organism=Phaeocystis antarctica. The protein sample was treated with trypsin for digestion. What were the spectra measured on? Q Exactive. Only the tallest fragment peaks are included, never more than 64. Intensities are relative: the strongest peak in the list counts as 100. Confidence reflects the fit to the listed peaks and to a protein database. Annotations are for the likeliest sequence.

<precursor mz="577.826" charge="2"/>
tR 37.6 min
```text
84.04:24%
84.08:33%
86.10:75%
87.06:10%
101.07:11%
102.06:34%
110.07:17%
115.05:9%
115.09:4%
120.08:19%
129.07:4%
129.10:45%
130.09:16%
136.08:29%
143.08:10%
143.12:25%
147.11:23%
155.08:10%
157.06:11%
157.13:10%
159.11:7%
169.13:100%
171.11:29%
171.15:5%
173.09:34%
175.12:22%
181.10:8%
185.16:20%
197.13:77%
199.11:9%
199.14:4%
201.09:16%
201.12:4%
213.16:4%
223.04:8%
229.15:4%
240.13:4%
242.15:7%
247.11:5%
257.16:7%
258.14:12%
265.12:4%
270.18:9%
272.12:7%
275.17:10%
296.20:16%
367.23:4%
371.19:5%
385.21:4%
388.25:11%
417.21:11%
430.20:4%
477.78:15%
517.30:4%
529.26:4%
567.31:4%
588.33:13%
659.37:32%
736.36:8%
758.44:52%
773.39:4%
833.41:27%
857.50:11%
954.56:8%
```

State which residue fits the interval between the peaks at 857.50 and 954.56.
Between the peaks lies a gap of 97.06, matching proline (P), for which the residue mass is 97.05.

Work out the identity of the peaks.
- y_1+, 147.11
- y_2+, 275.17
- y_3+, 388.25
- y_4+, 517.30
- y_5+, 588.33
- y_6+, 659.37
- y_7+, 758.44
- y_8+, 857.50
- y_9+, 954.56
- y_9++, 477.78
- b_2+, 201.09
- b_6+, 567.31
- y_1-H2O+, 129.10
- y_1-NH3+, 130.09
- y_2-H2O+, 257.16
- y_2-NH3+, 258.14
- a_2+, 173.09
- internal VAA, 242.15
- internal VVA, 270.18
- internal AAE, 272.12
- internal PVV, 296.20
- internal PVVA, 367.23
- internal ELQ, 371.19
- internal AAEL, 385.21
- immonium E-H2O, 84.04
- immonium K-NH3, 84.08
- immonium L/I, 86.10
- immonium Q, 101.07
- immonium E, 102.06

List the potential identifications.
AEPVVAAELQK - high, 99%

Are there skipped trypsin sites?
No missed cleavages.